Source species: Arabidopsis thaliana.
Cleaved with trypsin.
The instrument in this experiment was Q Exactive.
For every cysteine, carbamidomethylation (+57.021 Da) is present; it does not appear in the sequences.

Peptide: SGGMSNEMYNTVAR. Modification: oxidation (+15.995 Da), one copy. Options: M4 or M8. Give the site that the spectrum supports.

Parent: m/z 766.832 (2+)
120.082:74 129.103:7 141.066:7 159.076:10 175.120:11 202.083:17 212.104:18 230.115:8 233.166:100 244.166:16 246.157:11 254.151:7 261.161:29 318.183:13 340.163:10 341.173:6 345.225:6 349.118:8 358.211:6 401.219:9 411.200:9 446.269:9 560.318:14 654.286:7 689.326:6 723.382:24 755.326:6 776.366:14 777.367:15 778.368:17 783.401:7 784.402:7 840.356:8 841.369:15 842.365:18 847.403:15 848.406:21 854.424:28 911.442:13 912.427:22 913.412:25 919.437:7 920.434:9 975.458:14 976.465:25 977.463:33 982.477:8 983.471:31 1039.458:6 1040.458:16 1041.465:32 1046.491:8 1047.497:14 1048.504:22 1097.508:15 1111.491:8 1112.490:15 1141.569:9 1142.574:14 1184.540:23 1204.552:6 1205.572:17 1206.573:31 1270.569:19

The site turns out to be M4: SGGM[+15.9949]SNEMYNTVAR. A modification at M4 accounts for y7 at 854.424, y8 at 983.471 and y10 at 1184.540, whereas one at M8 does not.

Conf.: 0.99
Peaks accounted for: 175.120 y1, 246.157 y2, 345.225 y3, 446.269 y4, 560.318 y5, 723.382 y6, 854.424 y7, 983.471 y8, 1097.508 y9, 1184.540 y10, 202.083 b3, 349.118 b4